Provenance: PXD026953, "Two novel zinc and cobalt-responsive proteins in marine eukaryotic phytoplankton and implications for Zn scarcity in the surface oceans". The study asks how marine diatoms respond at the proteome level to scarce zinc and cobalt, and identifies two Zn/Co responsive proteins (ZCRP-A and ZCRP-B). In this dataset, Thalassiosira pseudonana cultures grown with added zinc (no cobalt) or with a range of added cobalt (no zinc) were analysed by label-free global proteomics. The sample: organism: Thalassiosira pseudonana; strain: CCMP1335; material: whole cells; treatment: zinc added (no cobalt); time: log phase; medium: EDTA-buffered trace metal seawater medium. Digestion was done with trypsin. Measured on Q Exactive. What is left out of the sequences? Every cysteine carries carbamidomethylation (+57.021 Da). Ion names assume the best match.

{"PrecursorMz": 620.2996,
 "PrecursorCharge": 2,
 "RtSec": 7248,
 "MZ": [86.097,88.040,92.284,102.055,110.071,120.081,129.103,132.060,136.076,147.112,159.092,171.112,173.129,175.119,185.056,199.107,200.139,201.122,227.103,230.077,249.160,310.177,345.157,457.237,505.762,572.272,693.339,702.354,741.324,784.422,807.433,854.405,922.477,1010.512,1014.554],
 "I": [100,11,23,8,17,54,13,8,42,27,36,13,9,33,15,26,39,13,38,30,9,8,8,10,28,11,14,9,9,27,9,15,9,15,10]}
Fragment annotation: y1 (147.112), y2 (310.177), y3 (457.237), y4 (572.272), y6 (784.422), y8 (1010.512), y8²⁺ (505.762), b2 (230.077), y1-H2O (129.103), a1 (88.040), int(PE-CO) (199.107), int(PE) (227.103), immonium L/I (86.097), immonium E (102.055), immonium F (120.081), immonium Y (136.076)
Assignment: DNPEIVDFYK
Estimated probability: 99%
Close rivals: -
Modified residues: none; Molecular formula: C57H82N12O19; Share of listed intensity explained: 60%; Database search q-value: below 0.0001; Source protein: glutamate synthase (ferredoxin) (glsF, B8CE01); Location: 402-411; Residues the ladder does not order: D1-N2, P3-E4, I5-V6